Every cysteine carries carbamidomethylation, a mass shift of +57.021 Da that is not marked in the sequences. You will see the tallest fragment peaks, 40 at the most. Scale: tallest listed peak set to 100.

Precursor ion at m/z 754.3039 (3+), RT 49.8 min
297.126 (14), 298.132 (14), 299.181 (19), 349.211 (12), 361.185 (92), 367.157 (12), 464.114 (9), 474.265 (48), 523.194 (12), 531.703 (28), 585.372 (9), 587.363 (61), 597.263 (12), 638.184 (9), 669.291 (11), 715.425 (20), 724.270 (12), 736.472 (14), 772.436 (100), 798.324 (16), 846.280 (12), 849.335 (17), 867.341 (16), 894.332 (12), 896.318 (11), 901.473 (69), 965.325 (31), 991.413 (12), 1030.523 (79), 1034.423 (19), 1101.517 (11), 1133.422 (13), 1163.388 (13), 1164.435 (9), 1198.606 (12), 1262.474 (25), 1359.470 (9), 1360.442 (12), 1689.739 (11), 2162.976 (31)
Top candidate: VAQS(+79.97)DGEES(+79.97)PAEEGQLLGER (0.90)
Monoisotopic mass: 2259.8934 Da; Bond coverage: 9 of 19
Explained peaks: 349.211 is y6-18(2+), 361.185 is y3, 474.265 is y4, 587.363 is y5, 669.291 is b7-98, 715.425 is y6, 772.436 is y7, 798.324 is b8-98, 896.318 is b8, 901.473 is y8, 965.325 is b9-98, 1030.523 is y9, 1133.422 is b11-98, 1198.606 is y11, 1262.474 is b12-98, 1360.442 is b12

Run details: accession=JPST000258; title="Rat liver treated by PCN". Source organism: Rattus rattus. Sample conditions: material: liver. Digestion was done with trypsin. Spectra from TripleTOF 5600.